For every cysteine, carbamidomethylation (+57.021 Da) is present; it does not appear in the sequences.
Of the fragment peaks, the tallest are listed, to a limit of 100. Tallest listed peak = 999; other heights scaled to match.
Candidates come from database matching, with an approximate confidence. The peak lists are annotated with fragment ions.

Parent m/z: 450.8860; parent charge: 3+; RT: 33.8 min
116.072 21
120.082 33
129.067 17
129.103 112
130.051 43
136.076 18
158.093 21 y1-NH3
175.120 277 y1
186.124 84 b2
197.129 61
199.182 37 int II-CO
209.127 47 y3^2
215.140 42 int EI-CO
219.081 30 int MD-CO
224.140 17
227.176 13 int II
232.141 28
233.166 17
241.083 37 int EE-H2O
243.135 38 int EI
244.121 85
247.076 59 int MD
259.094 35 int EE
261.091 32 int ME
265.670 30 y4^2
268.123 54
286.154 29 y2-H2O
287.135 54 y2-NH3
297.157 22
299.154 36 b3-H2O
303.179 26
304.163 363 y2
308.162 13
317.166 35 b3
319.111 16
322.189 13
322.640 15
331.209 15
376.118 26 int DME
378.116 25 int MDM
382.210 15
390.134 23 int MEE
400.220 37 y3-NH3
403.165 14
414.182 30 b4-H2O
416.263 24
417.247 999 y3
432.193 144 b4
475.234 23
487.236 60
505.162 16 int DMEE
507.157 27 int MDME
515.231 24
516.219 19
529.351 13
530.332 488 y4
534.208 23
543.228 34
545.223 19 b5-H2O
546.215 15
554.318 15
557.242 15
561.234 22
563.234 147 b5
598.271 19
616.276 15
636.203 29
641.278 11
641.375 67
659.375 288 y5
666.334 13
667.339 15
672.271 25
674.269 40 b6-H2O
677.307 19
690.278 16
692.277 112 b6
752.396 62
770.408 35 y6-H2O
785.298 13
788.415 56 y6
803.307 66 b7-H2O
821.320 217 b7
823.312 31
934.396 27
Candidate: GKMDMEEIIQ[Deamidated]R 0.99
Modified residues: deamidation on Q10 | Elemental formula: C55H95N15O20S2 | Calculated mass: 1349.6319 Da | Backbone bonds with an ion: 9 of 10 | Protein match: Polyadenylate-binding protein-interacting protein 1 (PAIP1, Q9H074) | Residues: 338-348 | Measured neutral mass: 1349.636 Da | Stretches of unproven order: G1-K2

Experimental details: Derived from Homo sapiens. The sample was digested using trypsin. MS/MS fragmentation: HCD.